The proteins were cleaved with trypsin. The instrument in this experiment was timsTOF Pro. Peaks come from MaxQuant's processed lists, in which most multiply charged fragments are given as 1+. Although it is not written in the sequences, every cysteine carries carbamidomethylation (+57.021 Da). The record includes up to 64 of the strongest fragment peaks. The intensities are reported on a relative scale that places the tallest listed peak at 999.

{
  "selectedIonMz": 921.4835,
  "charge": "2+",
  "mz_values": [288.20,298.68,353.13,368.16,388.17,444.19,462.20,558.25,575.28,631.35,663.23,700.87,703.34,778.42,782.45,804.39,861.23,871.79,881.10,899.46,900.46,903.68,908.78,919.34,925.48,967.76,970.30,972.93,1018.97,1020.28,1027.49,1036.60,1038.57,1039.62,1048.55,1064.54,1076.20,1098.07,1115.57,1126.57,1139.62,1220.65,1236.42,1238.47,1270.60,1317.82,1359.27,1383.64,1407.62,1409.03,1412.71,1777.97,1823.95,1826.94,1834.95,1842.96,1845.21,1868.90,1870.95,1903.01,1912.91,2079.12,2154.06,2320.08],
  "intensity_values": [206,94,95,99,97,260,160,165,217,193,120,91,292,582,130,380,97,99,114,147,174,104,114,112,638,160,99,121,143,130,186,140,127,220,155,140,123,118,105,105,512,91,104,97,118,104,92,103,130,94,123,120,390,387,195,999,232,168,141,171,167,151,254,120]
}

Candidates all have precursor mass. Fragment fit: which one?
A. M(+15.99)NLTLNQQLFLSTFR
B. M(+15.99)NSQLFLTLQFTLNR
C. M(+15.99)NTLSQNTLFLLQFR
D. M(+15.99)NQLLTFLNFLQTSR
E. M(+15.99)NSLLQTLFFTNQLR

Answer: E
b and y ions matched in the spectrum: 2 for A, 2 for B, 0 for C, 0 for D and 11 for E.

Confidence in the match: 99%
Peaks accounted for: {"y2": 288.20, "b4-18": 444.19, "b4": 462.20, "b5-17": 558.25, "b5": 575.28, "y5": 631.35, "b6": 703.34, "y6": 778.42, "b7": 804.39, "b8-18": 899.46, "y7": 925.48, "y8": 1038.57, "b9": 1064.54, "y9": 1139.62}